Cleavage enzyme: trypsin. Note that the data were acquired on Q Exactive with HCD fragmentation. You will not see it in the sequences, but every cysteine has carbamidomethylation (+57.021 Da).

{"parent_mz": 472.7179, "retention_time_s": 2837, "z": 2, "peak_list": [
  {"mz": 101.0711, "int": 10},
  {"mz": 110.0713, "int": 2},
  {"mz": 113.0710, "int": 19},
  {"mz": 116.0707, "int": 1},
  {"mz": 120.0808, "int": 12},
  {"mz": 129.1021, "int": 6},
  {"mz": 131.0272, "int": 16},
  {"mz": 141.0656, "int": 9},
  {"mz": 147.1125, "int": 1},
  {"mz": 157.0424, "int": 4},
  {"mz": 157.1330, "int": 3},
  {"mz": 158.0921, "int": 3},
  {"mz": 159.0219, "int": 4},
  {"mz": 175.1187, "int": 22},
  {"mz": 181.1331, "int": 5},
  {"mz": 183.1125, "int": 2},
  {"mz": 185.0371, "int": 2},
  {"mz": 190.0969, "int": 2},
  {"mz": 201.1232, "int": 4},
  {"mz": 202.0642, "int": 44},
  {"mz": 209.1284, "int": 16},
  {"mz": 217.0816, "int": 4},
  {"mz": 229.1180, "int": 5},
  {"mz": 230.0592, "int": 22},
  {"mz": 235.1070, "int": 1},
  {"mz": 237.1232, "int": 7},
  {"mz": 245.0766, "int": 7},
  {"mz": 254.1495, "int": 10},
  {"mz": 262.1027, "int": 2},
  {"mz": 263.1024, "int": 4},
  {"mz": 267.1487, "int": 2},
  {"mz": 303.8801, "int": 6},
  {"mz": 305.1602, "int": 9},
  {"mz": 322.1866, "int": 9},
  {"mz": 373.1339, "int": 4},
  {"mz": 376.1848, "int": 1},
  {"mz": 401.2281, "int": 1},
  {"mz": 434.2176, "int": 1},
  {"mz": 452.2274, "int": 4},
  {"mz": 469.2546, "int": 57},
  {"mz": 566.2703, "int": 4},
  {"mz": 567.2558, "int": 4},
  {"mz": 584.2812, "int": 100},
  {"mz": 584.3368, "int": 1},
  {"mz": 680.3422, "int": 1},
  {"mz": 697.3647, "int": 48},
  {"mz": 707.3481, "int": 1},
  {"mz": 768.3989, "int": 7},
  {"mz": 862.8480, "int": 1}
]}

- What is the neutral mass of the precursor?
  A neutral mass of 943.421 Da follows from (m/z − 1.00728) × 2.

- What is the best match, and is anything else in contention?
  1. TCVDFFR	90%

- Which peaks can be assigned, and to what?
  - immonium F, 120.0808
- y1-NH3, 158.0921
- y1, 175.1187
- int. DF-CO, 235.1070
- int. DF, 263.1024
- y2-NH3, 305.1602
- y2, 322.1866
- y3-NH3, 452.2274
- y3, 469.2546
- y4-H2O, 566.2703
- y4-NH3, 567.2558
- y4, 584.2812

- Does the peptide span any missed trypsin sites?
  There are none.